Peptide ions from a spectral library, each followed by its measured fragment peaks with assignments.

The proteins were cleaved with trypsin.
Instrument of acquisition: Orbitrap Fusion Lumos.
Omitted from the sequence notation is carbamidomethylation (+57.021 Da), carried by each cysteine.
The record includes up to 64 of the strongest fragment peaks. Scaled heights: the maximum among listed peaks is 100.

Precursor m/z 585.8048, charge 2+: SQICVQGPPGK
* 120.081 -> 19
* 129.066 -> 13
* 129.102 -> 46 y1-H2O
* 129.112 -> 8
* 130.086 -> 12 y1-NH3
* 136.076 -> 82
* 147.113 -> 31 y1
* 168.677 -> 9
* 175.119 -> 36
* 199.072 -> 16 b2-NH3
* 201.125 -> 10
* 216.098 -> 100 b2
* 226.121 -> 13
* 229.119 -> 12
* 244.140 -> 14
* 244.166 -> 80
* 245.305 -> 11
* 265.120 -> 13
* 274.122 -> 15 internal-IC
* 288.203 -> 13
* 293.080 -> 12
* 301.188 -> 13 y3
* 309.158 -> 12 internal-GPPG
* 344.185 -> 13
* 357.253 -> 20
* 368.182 -> 13
* 398.242 -> 43 y4
* 455.262 -> 46 y5
* 533.281 -> 14
* 566.293 -> 11 y6-NH3
* 583.322 -> 19 y6
* 682.387 -> 26 y7
* 842.426 -> 65 y8
* 955.502 -> 69 y9
Confidence: 99%